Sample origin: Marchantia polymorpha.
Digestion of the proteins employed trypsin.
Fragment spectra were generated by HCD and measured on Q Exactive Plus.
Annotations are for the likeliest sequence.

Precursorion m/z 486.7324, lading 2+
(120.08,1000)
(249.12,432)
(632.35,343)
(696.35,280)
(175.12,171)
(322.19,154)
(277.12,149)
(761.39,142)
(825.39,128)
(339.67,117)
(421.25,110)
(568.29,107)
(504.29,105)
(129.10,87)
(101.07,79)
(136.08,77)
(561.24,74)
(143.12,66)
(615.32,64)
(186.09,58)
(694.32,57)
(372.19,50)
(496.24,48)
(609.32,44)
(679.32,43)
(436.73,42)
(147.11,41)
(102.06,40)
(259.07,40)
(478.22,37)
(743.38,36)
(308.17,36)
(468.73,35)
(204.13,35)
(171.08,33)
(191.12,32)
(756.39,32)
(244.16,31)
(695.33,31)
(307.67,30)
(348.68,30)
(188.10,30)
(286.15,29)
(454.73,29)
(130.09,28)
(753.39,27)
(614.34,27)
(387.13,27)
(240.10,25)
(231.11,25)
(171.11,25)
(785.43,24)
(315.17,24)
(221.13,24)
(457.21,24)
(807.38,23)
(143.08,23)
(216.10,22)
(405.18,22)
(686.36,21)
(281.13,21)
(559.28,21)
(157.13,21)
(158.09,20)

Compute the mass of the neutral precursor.
The value is 971.450 Da, the product of (m/z − 1.00728) and 2.

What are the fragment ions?
  120.08 F immonium
  249.12 a2
  632.35 y5-CH4SO
  696.35 y5
  175.12 y1
  322.19 y2
  277.12 b2
  761.39 y6-CH4SO
  825.39 y6
  421.25 y3
  568.29 y4
  504.29 y4-CH4SO
  101.07 Q immonium
  679.32 y5-NH3
  102.06 E immonium
  478.22 prec-NH3^2+
  348.68 y5^2+
  454.73 prec-CH4SO^2+
  807.38 y6-H2O
  405.18 b3
  158.09 y1-NH3

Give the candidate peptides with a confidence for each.
FEQM[+15.9949]VFR - near certain, 99%

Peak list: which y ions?
y1, y2, y3, y4, y5 and y6.

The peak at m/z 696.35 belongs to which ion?
The ion y5 accounts for m/z 696.35: the last 5 residues (QMVFR), charge 1+.

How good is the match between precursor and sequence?
The error is -3.3 ppm relative to the theoretical m/z of 486.7340.